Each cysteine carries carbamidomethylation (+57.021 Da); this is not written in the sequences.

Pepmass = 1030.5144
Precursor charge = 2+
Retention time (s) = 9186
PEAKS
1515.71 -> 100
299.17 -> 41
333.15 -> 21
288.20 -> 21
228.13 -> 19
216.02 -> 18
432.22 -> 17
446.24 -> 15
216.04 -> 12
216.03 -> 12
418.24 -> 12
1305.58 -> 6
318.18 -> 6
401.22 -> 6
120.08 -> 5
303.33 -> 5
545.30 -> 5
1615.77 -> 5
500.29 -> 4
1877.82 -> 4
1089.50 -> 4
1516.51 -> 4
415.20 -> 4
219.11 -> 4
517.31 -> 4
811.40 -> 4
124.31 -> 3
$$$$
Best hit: INAFVPLSEMFGYSTDLR
Confidence in the match: 0.90
Runners-up: none in contention
Formula: C94H142N22O28S
Error: +2.8 ppm
Intensity explained: 78%
From protein: Elongation factor G (fusA, B9L7K0)
Residues: 643-660
Fragment ions:
  288.20 y2
  811.40 y7
  1089.50 y9
  1305.58 y11
  1515.71 y13
  228.13 b2
  299.17 b3
  446.24 b4
  545.30 b5
  418.24 a4
  517.31 a5
  219.11 internal AF
  318.18 internal AFV
  333.15 internal NAF
  432.22 internal NAFV
  120.08 F immonium

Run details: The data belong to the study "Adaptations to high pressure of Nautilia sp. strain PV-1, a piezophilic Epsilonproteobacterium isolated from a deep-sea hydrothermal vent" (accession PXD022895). The biological material was derived from Nautilia sp. PV-1. The study examines how hydrostatic pressure affects protein expression in a piezophilic, thermophilic, chemolithoautotrophic deep-sea vent bacterium. Cells were grown in a high-pressure continuous culture at high pressure (20 MPa) and low pressure, and in low-pressure batch culture, and compared by label-free spectral-counting proteomics with two biological and two technical replicates. Conditions of this sample: strain: PV-1; material: cells; genome: NZ_CP026530. The enzyme used for digestion was trypsin. Instrument of acquisition: Q Exactive HF.